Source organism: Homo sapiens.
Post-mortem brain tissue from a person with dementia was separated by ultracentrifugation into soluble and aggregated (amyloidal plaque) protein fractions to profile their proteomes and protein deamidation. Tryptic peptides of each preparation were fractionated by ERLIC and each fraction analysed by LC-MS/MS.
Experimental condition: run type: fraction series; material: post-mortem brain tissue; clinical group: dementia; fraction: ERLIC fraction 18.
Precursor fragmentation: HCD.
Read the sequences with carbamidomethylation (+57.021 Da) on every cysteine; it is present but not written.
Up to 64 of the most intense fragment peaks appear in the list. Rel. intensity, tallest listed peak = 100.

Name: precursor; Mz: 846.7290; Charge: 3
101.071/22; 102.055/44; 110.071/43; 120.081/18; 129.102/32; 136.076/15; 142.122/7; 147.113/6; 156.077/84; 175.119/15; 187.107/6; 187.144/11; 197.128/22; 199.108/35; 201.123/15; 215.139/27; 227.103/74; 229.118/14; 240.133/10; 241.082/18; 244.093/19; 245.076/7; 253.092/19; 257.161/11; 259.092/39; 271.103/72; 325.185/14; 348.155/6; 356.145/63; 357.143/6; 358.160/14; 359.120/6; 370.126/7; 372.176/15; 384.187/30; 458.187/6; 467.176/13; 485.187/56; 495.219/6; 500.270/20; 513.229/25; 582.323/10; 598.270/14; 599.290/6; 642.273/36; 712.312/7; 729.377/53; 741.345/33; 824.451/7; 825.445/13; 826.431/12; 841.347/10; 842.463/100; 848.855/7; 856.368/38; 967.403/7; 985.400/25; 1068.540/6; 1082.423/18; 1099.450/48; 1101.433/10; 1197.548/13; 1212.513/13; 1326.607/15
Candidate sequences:
1. LTQKEEIPEEELNEDVEEIDH - secure
PTMs: none
Chemical formula: C107H168N26O45
Backbone bonds with an ion: 11 of 20
Measured neutral mass: 2537.165 Da
Matched peaks:
ion	m/z
y1	156.077
y2	271.103
y3	384.187
y4	513.229
y5	642.273
y6	741.345
y7	856.368
y9	1099.450
y14^2	848.855
b2	215.139
b6	729.377
b7	842.463
y2-18	253.092
y4-18	495.219
y8-18	967.403
y9-17	1082.423
b2-18	197.128
b3-18	325.185
b5-18	582.323
b7-18	824.451
a2	187.144
int PE-28	199.108
int VE-28	201.123
int PE	227.103
int VE	229.118
int EE-18	241.082
int NE	244.093
int ED	245.076
int QK	257.161
int EE	259.092
int PEE	356.145
int VEE	358.160
int NED	359.120
int EEI	372.176
int NEDV	458.187
int PEEE	485.187
int KEEI	500.270
int PEEEL	598.270
int PEEELN	712.312
immonium Q	101.071
immonium E	102.055
immonium H	110.071